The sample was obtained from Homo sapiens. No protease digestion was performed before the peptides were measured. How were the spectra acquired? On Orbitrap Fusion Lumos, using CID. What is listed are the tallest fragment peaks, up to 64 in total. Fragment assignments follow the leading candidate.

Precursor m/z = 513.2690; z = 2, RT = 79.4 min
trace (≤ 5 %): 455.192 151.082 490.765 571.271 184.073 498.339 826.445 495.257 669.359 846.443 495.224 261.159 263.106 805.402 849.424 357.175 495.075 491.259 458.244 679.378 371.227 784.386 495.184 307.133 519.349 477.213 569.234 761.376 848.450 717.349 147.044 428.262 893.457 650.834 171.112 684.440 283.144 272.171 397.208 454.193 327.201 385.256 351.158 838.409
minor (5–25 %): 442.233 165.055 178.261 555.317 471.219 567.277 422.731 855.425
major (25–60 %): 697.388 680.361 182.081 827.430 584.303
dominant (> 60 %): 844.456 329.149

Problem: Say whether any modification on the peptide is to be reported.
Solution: Nope.

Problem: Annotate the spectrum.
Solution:
171.11: b(2)+
182.08: y(1)+
261.16: int LF
329.15: y(2)+
357.18: b(4)+
442.23: y(3)+
454.19: b(5)-NH3+
471.22: b(5)+
555.32: y(4)+
567.28: b(6)-NH3+
584.30: b(6)+
669.36: y(5)+
679.38: b(7)-H2O+
680.36: b(7)-NH3+
697.39: b(7)+
784.39: y(6)+
826.45: b(8)-H2O+
827.43: b(8)-NH3+
844.46: b(8)+
855.43: y(7)+

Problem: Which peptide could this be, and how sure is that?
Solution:
1. AVADNLLFY: high